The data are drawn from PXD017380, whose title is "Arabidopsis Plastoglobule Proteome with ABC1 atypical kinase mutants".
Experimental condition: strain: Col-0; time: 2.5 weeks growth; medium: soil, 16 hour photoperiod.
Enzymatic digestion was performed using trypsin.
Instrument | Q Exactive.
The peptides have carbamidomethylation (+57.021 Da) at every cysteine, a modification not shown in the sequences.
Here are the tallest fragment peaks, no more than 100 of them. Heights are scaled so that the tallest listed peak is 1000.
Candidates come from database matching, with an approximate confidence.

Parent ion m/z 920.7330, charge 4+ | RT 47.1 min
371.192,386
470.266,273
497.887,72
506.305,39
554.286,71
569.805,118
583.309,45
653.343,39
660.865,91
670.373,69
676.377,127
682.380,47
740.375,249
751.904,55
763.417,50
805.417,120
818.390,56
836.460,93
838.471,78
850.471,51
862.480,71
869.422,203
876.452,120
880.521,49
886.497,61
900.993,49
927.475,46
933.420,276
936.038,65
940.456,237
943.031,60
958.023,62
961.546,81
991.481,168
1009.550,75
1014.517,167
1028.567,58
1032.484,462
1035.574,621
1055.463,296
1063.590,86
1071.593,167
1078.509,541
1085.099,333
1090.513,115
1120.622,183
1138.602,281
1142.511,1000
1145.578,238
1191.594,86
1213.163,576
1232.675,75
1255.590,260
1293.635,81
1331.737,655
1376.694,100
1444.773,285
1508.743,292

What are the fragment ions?
371.192 is b4, 470.266 is b5, 506.305 is y4, 554.286 is int. PDEIV, 653.343 is y5, 676.377 is y6-CH4SO, 740.375 is y6, 805.417 is y7-CH4SO, 836.460 is b16++, 869.422 is y7, 876.452 is y8-CH4SO, 900.993 is b17++, 940.456 is y8, 991.481 is y9-CH4SO, 1035.574 is b20++, 1055.463 is y9, 1078.509 is y10-CH4SO, 1085.099 is b21++, 1120.622 is b22++, 1142.511 is y10, 1191.594 is y11-CH4SO, 1213.163 is b24++, 1232.675 is b12, 1255.590 is y11, 1331.737 is b13

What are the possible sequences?
DALAVVGDIIHQVKPDEIVGVAGQLSDAESM[Oxidation]M[Oxidation]VLK (99%)
Apparently also in the isolation window: VVVKDEPLEEISEFLVDNDDVLDK (3+, m/z 920.47): 818.390 is y7, 880.521 is b8, 933.420 is y8, 1032.484 is y9, 1138.602 is b10, 1145.578 is y10